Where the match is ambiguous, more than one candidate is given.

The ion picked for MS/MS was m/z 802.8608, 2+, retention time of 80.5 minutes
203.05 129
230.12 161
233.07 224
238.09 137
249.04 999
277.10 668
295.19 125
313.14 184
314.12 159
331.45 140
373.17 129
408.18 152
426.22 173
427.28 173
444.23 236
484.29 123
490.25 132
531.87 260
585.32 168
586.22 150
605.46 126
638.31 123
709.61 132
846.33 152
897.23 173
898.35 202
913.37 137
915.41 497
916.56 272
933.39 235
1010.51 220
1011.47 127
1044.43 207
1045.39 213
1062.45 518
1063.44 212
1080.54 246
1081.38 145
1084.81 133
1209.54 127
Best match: QTTIGTEDSFFEMV
Reliability: confident
Close rivals: none found
Formula: C70H105N15O26S; Calculated monoisotopic mass: 1603.7076 Da; Precursor error: -0.3 ppm; Share of listed intensity explained: 50%; Cleavages seen: 6 of 13; Precursor neutral mass: 1603.707 Da; Termini: one end was not made by the enzyme; Order taken from the database: Q1-T2, T3-I4, G5-D8, F11-E12, M13-V14
Interpreted peaks: 249.04 [y2 +MV]; 230.12 [b2 +QT]; 444.23 [b4 +TI]; 846.33 [b8]; 933.39 [b9 +S]; 1080.54 [b10 +F]; 313.14 [b3-H2O]; 426.22 [b4-H2O]; 427.28 [b4-NH3]; 484.29 [b5-NH3]; 585.32 [b6-NH3]; 915.41 [b9-H2O]; 1062.45 [b10-H2O]; 1209.54 [b11-H2O]; 916.56 [b9-H2O 13C]; 1081.38 [b10 13C]

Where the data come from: The sample was obtained from Arabidopsis thaliana. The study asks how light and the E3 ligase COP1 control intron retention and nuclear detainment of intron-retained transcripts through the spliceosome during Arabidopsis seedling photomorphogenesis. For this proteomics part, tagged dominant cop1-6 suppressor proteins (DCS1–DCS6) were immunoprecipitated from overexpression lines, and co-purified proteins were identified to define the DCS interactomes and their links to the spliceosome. Sample conditions: genotype: DCS6 overexpression (YFP tag); treatment: immunoprecipitation bait DCS6 (YFP tag). The proteins had been digested by trypsin. MS/MS on Orbitrap Fusion, fragmentation by HCD. Fragment masses are of low resolution, good to about 0.5 m/z.